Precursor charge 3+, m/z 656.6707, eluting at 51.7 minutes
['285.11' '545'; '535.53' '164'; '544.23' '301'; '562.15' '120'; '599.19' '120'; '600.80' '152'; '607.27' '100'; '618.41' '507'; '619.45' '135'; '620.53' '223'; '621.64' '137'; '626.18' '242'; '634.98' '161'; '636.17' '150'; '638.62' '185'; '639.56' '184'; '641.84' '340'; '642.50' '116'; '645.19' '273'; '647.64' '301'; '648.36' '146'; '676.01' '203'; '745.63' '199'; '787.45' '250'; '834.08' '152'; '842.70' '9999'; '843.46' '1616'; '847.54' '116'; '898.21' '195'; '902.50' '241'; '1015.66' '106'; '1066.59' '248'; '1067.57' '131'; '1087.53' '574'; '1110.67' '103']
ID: [Carbamidomethyl]-VQPPHYVDKNDPFVQK (confidence 0.35)
Precursor neutral mass: 1966.990 Da
Matched peaks:
['285.11' '545' "b2+"; '535.53' '164' "unknown"; '544.23' '301' "unknown"; '562.15' '120' "unknown"; '599.19' '120' "unknown"; '600.80' '152' "unknown"; '607.27' '100' "unknown"; '618.41' '507' "unknown"; '619.45' '135' "unknown"; '620.53' '223' "unknown"; '621.64' '137' "unknown"; '626.18' '242' "unknown"; '634.98' '161' "unknown"; '636.17' '150' "unknown"; '638.62' '185' "unknown"; '639.56' '184' "unknown"; '641.84' '340' "unknown"; '642.50' '116' "unknown"; '645.19' '273' "unknown"; '647.64' '301' "unknown"; '648.36' '146' "unknown"; '676.01' '203' "b11++"; '745.63' '199' "unknown"; '787.45' '250' "unknown"; '834.08' '152' "unknown"; '842.70' '9999' "y14++"; '843.46' '1616' "unknown"; '847.54' '116' "unknown"; '898.21' '195' "unknown"; '902.50' '241' "b15-H2O++"; '1015.66' '106' "unknown"; '1066.59' '248' "unknown"; '1067.57' '131' "unknown"; '1087.53' '574' "unknown"; '1110.67' '103' "unknown"]

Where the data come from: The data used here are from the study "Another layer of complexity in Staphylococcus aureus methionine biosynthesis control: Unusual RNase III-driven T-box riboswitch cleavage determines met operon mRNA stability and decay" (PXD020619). The analysed material came from Staphylococcus aureus subsp. aureus str. Newman. Sample conditions: strain: Newman; material: cells; medium: chemically defined medium without methionine; treatment: methionine addition after methionine deprivation; dose: 10 mM methionine; time: 60 min after methionine addition; method: Orbitrap Elite, label-free. Digestion: trypsin. Peptide fragmentation: CID. Low-resolution MS/MS; allow 0.5 m/z on fragment masses.